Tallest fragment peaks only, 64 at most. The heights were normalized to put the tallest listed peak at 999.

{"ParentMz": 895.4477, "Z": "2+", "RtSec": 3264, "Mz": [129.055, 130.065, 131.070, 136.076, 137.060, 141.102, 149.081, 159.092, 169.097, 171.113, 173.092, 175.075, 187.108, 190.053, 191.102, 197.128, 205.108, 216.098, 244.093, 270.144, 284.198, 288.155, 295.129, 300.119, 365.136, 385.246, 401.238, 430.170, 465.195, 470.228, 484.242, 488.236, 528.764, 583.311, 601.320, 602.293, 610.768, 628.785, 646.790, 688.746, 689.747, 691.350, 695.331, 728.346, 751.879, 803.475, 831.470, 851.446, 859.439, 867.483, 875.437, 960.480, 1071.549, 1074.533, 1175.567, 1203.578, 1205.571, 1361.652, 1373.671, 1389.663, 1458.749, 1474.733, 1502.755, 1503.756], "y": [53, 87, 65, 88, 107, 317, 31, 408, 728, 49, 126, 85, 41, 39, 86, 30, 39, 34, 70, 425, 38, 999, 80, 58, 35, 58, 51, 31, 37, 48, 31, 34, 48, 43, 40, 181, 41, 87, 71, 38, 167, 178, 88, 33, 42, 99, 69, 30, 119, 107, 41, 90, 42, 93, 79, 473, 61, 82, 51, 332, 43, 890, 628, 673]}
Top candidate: AVYRSNPATNEWIPAT
Assignment confidence: 99%
Chemical formula: C80H120N22O25
Error: +0.8 ppm
Intensity explained: 68%
Backbone bonds with an ion: 9 of 15
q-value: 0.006
Peptide ends: one end was not made by the enzyme
Residues the ladder does not order: A1-V2, Y3-N6, P7-A8, A15-T16
Peaks accounted for: 136.076 = immonium Y | 141.102 = internal PA-CO | 159.092 = immonium W | 169.097 = internal PA | 171.113 = b2+ | 173.092 = y2-H2O+ | 191.102 = y2+ | 216.098 = internal TN | 244.093 = internal NE | 270.144 = y3-H2O+ | 288.155 = y3+ | 401.238 = y4+ | 430.170 = internal NEW | 528.764 = b10-H2O++ | 602.293 = b11++ | 691.350 = b6+ | 695.331 = b12++ | 751.879 = b13++ | 859.439 = b8+ | 960.480 = b9+ | 1074.533 = b10+ | 1203.578 = b11+ | 1361.652 = a12+ | 1389.663 = b12+ | 1502.755 = b13+ | 1503.756 = b13+ isotope

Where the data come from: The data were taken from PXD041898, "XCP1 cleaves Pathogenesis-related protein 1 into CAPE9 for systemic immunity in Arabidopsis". Sample from Arabidopsis thaliana. Recorded for this sample: material: Leaf; genotype: wild type; treatment: salicylic acid. The sample was digested using trypsin. Which instrument? Q Exactive HF.